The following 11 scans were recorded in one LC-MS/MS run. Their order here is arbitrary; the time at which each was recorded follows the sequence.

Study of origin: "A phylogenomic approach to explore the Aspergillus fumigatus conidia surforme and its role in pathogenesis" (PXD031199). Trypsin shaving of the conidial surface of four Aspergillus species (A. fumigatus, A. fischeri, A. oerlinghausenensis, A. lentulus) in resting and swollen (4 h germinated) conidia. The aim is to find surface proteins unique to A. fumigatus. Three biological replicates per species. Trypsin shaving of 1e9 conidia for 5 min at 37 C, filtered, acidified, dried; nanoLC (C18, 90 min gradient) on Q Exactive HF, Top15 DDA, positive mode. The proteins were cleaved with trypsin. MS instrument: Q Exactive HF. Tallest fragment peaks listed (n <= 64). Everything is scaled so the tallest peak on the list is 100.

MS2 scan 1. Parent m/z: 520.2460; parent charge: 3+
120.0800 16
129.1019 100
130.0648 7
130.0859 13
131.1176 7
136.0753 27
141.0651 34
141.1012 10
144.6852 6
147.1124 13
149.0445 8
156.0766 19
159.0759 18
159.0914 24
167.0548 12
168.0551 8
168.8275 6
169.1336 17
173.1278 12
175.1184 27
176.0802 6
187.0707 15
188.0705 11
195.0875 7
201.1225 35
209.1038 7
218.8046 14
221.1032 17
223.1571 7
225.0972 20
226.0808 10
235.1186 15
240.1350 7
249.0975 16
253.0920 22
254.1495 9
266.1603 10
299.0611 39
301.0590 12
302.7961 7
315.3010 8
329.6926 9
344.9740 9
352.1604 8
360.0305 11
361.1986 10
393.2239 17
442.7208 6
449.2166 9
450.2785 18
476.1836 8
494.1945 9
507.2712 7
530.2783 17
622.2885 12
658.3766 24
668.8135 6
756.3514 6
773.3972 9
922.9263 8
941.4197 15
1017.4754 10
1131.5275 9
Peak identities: 120.08 -> immonium F, 129.10 -> y1-H2O, 130.09 -> y1-NH3, 147.11 -> y1, 159.08 -> a2, 187.07 -> b2, 329.69 -> y5^2, 442.72 -> y7-H2O^2, 450.28 -> y3, 658.38 -> y5, 773.40 -> y6, 1017.48 -> y8, 1131.53 -> y9
Candidates:
1) ADLQNDEDHAFRK: 99%
Eluted at 30.7 min

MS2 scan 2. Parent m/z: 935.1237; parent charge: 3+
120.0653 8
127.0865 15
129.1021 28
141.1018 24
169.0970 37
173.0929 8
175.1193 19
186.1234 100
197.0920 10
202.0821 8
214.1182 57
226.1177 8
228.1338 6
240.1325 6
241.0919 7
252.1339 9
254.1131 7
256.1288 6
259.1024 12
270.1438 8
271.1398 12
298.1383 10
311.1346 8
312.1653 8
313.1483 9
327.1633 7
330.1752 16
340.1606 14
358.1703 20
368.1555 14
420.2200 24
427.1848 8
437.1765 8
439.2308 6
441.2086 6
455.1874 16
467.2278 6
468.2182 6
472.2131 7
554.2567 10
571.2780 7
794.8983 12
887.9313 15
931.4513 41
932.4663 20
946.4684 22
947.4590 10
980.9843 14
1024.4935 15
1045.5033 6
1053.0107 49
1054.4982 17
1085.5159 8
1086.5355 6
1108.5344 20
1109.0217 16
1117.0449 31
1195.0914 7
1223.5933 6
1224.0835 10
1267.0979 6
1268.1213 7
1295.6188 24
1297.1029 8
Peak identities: 141.10 -> int. PA-CO, 169.10 -> int. PA, 173.09 -> int. TA, 175.12 -> y1, 186.12 -> a2, 197.09 -> b2-NH3, 202.08 -> int. SN, 214.12 -> b2, 226.12 -> int. GPA, 228.13 -> int. VQ, 252.13 -> int. PAT-H2O, 254.11 -> b3-NH3, 259.10 -> int. GSGG, 270.14 -> int. PAT, 271.14 -> b3, 327.16 -> int. GPAT, 330.18 -> a4, 340.16 -> b4-H2O, 358.17 -> b4, 420.22 -> y4, 455.19 -> b6-NH3, 472.21 -> b6, 554.26 -> b7-NH3, 571.28 -> b7, 794.90 -> y16^2, 887.93 -> y18^2, 931.45 -> y19^2, 946.47 -> y10, 980.98 -> y20^2, 1024.49 -> y21^2, 1053.01 -> y22^2, 1085.52 -> y11-NH3, 1086.54 -> b13, 1108.53 -> y23-NH3^2, 1117.04 -> y23^2, 1195.09 -> y25^2, 1223.59 -> y26^2, 1267.10 -> y27^2, 1295.62 -> y28^2
Candidates:
1) NVGSGGVQGSVSGESNTALRGPATAESSAR: 99%
Eluted at 37.5 min

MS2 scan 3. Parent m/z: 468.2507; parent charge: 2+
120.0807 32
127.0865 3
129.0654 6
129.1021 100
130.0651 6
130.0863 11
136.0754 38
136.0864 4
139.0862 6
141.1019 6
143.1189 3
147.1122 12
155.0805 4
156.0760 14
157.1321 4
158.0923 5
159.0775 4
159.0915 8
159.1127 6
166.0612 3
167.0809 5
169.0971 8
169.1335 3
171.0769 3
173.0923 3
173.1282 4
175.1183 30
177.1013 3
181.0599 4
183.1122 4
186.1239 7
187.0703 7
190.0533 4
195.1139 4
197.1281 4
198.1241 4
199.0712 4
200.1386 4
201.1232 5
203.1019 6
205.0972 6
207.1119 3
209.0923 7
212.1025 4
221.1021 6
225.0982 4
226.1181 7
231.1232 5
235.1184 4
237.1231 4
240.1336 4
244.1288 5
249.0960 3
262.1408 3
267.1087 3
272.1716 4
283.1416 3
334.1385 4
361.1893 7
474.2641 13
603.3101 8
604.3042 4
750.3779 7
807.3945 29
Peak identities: 120.08 -> immonium F, 158.09 -> y1-NH3, 169.10 -> b2-NH3, 175.12 -> y1, 186.12 -> b2, 334.14 -> int. GFE, 361.19 -> y3, 474.26 -> y4, 603.31 -> y5, 750.38 -> y6, 807.39 -> y7
Candidates:
1) KGFEIGER: 99%
Eluted at 38.6 min

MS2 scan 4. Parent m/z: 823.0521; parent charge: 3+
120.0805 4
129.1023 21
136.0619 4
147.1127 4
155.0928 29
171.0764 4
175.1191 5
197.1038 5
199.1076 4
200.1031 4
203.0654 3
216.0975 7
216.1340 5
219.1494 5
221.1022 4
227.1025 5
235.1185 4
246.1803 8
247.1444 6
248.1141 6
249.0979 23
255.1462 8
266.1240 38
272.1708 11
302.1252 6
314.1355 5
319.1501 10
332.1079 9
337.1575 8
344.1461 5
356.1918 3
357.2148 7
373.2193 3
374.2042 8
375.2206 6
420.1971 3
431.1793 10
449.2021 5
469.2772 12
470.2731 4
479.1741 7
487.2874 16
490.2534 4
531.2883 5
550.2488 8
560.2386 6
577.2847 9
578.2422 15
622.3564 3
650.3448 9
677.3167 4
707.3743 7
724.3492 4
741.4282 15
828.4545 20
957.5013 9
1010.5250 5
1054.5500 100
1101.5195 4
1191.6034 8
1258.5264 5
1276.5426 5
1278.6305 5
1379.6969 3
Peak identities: 175.12 -> y1, 199.11 -> int. TP, 200.10 -> int. QA, 216.10 -> int. TN, 227.10 -> int. PE, 235.12 -> int. HP, 248.11 -> b2-H2O, 249.10 -> b2-NH3, 255.15 -> y2-NH3, 266.12 -> b2, 272.17 -> y2, 314.14 -> int. PES, 319.15 -> b3-H2O, 337.16 -> b3, 356.19 -> y3-NH3, 373.22 -> y3, 420.20 -> b4-H2O, 531.29 -> y5, 741.43 -> y7, 828.45 -> y8, 957.50 -> y9, 1054.55 -> y10, 1101.52 -> y22^2, 1191.60 -> y11, 1258.53 -> b13-H2O, 1276.54 -> b13, 1278.63 -> y12, 1379.70 -> y13
Candidates:
1) HQATNTSSSSSTSHPESPLSATPR: 99%
Eluted at 28.3 min

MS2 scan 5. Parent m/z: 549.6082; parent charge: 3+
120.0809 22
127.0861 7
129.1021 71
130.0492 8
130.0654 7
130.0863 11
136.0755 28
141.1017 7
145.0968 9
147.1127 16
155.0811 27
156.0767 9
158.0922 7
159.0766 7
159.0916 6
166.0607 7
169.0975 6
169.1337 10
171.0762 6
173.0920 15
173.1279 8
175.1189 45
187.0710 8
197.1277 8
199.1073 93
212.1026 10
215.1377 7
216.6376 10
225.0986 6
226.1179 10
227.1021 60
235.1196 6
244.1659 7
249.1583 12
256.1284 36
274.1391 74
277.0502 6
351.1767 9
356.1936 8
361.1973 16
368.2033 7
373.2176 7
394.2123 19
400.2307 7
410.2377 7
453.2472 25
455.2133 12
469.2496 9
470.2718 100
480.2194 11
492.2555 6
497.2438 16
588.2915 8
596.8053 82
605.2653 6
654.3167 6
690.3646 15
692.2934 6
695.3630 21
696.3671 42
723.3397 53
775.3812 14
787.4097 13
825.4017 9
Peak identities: 158.09 -> y1-NH3, 175.12 -> y1, 199.11 -> a2, 212.10 -> int. PN, 227.10 -> b2, 356.19 -> y3-NH3, 368.20 -> int. PNR, 373.22 -> y3, 453.25 -> y4-NH3, 455.21 -> b4, 470.27 -> y4, 497.24 -> int. PNRE, 588.29 -> y10-NH3^2, 596.81 -> y10^2, 654.32 -> y11^2, 696.37 -> y6, 723.34 -> int. PNREPE, 775.38 -> y13^2, 825.40 -> y7
Candidates:
1) PELDPNREPEPPTR: 99%
Eluted at 31.7 min

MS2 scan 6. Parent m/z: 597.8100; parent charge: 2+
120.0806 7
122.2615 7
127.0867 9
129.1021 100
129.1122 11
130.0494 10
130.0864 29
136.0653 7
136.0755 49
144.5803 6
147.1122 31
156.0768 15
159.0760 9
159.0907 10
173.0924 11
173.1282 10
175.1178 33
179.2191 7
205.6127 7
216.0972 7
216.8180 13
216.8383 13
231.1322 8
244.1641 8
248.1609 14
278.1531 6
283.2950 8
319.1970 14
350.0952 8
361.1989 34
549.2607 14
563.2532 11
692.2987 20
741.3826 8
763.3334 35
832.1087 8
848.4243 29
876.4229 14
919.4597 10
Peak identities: 129.10 -> y1-H2O, 129.11 -> a1, 130.09 -> y1-NH3, 136.08 -> immonium Y, 147.11 -> y1, 231.13 -> y2-NH3, 248.16 -> y2, 319.20 -> y3, 563.25 -> b4, 692.30 -> b5, 763.33 -> b6, 848.42 -> a7, 876.42 -> b7
Candidates:
1) RENYEAIATK: 99%
Eluted at 31.4 min

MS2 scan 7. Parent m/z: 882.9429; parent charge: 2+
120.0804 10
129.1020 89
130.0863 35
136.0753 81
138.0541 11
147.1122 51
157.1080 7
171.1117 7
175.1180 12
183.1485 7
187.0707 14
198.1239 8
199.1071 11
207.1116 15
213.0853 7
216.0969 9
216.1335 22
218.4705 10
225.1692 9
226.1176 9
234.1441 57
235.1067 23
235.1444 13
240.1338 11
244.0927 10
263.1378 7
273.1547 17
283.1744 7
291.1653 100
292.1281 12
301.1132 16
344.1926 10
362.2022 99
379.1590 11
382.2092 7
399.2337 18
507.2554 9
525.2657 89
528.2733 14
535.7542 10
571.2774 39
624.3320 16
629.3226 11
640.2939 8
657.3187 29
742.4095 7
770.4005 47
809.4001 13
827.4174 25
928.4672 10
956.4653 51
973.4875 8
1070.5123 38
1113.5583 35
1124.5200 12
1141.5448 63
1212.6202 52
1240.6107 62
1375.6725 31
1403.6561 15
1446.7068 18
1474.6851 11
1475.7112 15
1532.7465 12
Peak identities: 129.10 -> y1-H2O, 130.09 -> y1-NH3, 136.08 -> immonium Y, 147.11 -> y1, 171.11 -> int. LG, 187.07 -> int. GE, 207.11 -> int. YA-CO, 216.10 -> int. AGS, 216.13 -> y2-H2O, 234.14 -> y2, 235.11 -> int. YA, 235.14 -> int. VY-CO, 244.09 -> int. EN, 263.14 -> int. VY, 273.15 -> y3-H2O, 291.17 -> y3, 292.13 -> int. YAG, 301.11 -> int. GEN, 344.19 -> y4-H2O, 362.20 -> y4, 379.16 -> int. YAGS, 382.21 -> b3-NH3, 399.23 -> b3, 507.26 -> y5-H2O, 525.27 -> y5, 528.27 -> b4, 535.75 -> b9^2, 571.28 -> b10^2, 624.33 -> y6, 629.32 -> a5, 640.29 -> b5-NH3, 657.32 -> b5, 742.41 -> a6, 770.40 -> b6, 827.42 -> b7, 928.47 -> a8, 956.47 -> b8, 1070.51 -> b9, 1124.52 -> b10-NH3, 1141.54 -> b10, 1212.62 -> a11, 1240.61 -> b11
Candidates:
1) RIEEELGENAVYAGSK: 99%
Eluted at 43.6 min

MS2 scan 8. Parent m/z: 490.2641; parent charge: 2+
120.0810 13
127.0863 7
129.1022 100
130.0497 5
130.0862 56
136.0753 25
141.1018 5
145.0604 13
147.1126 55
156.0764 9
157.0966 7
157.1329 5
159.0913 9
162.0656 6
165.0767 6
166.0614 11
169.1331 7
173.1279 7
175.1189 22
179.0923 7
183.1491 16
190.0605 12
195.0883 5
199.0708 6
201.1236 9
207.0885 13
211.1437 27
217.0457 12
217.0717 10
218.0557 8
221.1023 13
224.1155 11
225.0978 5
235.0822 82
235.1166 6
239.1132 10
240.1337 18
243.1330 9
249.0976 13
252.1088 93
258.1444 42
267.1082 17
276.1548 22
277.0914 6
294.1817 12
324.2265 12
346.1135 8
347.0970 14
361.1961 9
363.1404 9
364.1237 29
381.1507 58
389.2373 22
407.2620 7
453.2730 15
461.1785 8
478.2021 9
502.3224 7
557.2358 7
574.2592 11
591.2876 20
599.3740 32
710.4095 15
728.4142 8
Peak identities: 129.10 -> y1-H2O, 130.09 -> y1-NH3, 147.11 -> y1, 183.15 -> int. PL-CO, 211.14 -> int. PL, 224.12 -> a2, 235.08 -> b2-NH3, 239.11 -> int. HE-CO, 243.13 -> int. LE, 249.10 -> int. HE-H2O, 252.11 -> b2, 258.14 -> y2-H2O, 267.11 -> int. HE, 276.15 -> y2, 324.23 -> int. PLL, 363.14 -> b3-H2O, 364.12 -> b3-NH3, 381.15 -> b3, 389.24 -> y3, 453.27 -> int. EPLL, 461.18 -> b4-NH3, 478.20 -> b4, 502.32 -> y4, 574.26 -> b5-NH3, 591.29 -> b5, 599.37 -> y5, 710.41 -> y6-H2O, 728.41 -> y6
Candidates:
1) NHEPLLEK: 99%
Eluted at 29.1 min

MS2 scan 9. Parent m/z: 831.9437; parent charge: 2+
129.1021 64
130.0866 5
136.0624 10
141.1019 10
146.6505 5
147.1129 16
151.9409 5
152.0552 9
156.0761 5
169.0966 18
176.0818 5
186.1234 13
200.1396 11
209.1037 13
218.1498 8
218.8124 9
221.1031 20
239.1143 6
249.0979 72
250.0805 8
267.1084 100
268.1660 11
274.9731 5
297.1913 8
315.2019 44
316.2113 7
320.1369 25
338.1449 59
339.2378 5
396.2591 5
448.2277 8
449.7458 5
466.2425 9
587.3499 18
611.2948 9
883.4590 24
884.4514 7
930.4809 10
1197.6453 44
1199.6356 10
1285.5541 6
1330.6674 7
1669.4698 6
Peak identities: 129.10 -> y1-H2O, 130.09 -> y1-NH3, 141.10 -> int. PA-CO, 147.11 -> y1, 169.10 -> int. PA, 186.12 -> int. GK, 200.14 -> y2-H2O, 209.10 -> int. HA, 218.15 -> y2, 239.11 -> a2, 249.10 -> b2-H2O, 267.11 -> b2, 268.17 -> int. PAV, 297.19 -> y3-H2O, 315.20 -> y3, 320.14 -> b3-H2O, 338.14 -> b3, 396.26 -> int. KPAV, 448.23 -> b4-H2O, 466.24 -> b4, 587.35 -> y6, 930.48 -> y9, 1197.65 -> y12, 1330.67 -> b13-H2O
Candidates:
1) EHAKPAVVEDSGKPAK: 99%
Eluted at 24.4 min

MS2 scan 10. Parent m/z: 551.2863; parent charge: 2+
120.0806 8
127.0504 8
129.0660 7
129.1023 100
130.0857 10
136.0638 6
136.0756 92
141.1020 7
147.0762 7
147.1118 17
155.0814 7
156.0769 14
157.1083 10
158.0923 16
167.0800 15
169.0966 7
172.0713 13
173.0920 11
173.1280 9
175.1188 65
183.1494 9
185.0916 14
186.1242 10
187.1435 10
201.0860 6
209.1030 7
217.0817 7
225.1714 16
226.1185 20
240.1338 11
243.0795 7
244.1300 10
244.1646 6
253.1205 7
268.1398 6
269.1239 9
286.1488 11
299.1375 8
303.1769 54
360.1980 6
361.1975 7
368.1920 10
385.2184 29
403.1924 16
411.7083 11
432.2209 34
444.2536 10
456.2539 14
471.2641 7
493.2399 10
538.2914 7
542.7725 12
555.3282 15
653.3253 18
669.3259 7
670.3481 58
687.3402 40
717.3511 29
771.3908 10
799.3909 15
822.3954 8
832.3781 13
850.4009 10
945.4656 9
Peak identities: 157.11 -> y1-H2O, 158.09 -> y1-NH3, 175.12 -> y1, 286.15 -> y2-NH3, 303.18 -> y2, 368.19 -> b3-NH3, 385.22 -> b3, 432.22 -> y3, 456.25 -> b4, 538.29 -> b5-NH3, 542.77 -> p-NH3^2, 555.33 -> b5, 653.33 -> b6-NH3, 670.35 -> b6, 717.35 -> y6, 799.39 -> b7, 832.38 -> y7, 945.47 -> y8
Candidates:
1) RLDAVDEQR: 99%
Eluted at 25.7 min

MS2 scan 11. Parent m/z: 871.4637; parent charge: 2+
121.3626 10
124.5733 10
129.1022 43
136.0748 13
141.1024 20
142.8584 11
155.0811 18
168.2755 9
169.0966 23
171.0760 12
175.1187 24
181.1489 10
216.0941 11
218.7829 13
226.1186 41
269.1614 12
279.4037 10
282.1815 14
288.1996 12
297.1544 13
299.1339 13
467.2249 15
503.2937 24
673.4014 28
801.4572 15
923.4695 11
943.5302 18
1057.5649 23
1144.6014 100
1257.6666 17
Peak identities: 141.10 -> int. PA-CO, 155.08 -> int. GP, 169.10 -> int. PA, 171.08 -> b2-H2O, 175.12 -> y1, 226.12 -> int. AGP, 282.18 -> int. PAI, 288.20 -> y2, 297.15 -> int. AGPA, 299.13 -> b4-H2O, 467.22 -> b6-H2O, 503.29 -> y5, 673.40 -> y7, 801.46 -> y8, 923.47 -> b11-H2O, 943.53 -> y10, 1057.56 -> y11, 1144.60 -> y12, 1257.67 -> y13
Candidates:
1) STAGPAISNAAQGLGSALR: 99%
Eluted at 48.7 min